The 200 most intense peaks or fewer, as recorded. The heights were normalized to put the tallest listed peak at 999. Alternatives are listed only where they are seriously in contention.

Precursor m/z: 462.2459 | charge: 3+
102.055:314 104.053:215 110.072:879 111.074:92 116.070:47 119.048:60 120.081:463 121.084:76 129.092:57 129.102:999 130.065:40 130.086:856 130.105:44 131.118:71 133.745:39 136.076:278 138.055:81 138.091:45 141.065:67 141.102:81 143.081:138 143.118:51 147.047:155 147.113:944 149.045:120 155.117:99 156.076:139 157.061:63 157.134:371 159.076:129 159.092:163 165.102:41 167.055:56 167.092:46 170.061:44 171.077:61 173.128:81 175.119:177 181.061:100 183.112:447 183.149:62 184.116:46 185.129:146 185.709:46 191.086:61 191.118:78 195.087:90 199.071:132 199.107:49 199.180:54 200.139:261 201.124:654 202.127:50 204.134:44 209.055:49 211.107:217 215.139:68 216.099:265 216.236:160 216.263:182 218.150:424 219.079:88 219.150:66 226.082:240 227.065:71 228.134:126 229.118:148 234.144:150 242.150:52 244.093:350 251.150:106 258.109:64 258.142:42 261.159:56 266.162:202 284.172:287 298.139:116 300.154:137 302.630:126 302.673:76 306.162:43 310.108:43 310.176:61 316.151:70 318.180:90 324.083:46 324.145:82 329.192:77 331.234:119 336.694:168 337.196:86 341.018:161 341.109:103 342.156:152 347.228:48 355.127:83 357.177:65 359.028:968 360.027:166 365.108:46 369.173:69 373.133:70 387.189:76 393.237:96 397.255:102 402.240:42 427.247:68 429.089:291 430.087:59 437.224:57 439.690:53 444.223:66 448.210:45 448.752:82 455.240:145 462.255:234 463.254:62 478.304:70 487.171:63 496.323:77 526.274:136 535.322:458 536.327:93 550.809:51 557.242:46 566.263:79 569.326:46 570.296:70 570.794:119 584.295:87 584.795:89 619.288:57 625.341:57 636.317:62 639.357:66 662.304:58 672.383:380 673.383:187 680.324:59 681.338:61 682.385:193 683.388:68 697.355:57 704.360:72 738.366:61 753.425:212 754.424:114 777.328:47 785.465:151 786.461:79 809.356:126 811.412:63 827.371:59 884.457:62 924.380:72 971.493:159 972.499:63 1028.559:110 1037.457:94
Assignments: 147.113 -> y1 +K | 218.150 -> y2 +A | 331.234 -> y3 +L | 478.304 -> y4 +F | 535.322 -> y5 +G | 672.383 -> y6 +H | 336.694 -> y6++ | 785.465 -> y7 +L | 393.237 -> y7++ | 1028.559 -> y9 +NE | 636.317 -> y11++ +NE | 228.134 -> b2 +LN | 357.177 -> b3 +E | 584.295 -> b10++ | 129.102 -> y1-H2O | 130.086 -> y1-NH3 | 201.124 -> y2-NH3 | 448.752 -> y8-H2O++ | 570.296 -> y10-H2O++ | 570.794 -> y10-NH3++ | 211.107 -> b2-NH3 | 1037.457 -> b9-NH3 | 200.139 -> a2 | 318.180 -> internal-GFL | 342.156 -> internal-HGF | 355.127 -> internal-ENE-H2O | 373.133 -> internal-ENE | 455.240 -> internal-LHGF | 102.055 -> E immonium | 110.072 -> H immonium | 120.081 -> F immonium | 111.074 -> H immonium 13C | 121.084 -> F immonium 13C | 130.105 -> y1-H2O 13C | 202.127 -> y2-NH3 13C | 337.196 -> y6++ 13C | 536.327 -> y5 13C | 584.795 -> b10++ 13C | 673.383 -> y6 13C
Matches: {"LNENELHGFLAK": "high, 99%"}
Modifications: none | Monoisotopic mass: 1383.7147 Da | Error: +0.9 ppm | Share of listed intensity explained: 42% | Source protein: Nucleolin (EmuJ_000462200, A0A068Y5C6) | Taxon: Echinococcus multilocularis | Order not fixed by the main ion series: N4-E5

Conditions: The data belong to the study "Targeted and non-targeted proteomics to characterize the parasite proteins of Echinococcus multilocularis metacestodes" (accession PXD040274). The sample under study is from Echinococcus multilocularis. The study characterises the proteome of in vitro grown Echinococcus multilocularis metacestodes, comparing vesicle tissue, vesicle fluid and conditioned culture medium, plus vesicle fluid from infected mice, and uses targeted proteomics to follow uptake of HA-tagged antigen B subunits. Sample conditions: material: metacestode vesicle tissue; method: nanoLC C18, Q Exactive, data-dependent label-free. Proteolytic enzyme: trypsin. The spectra were recorded with HCD fragmentation.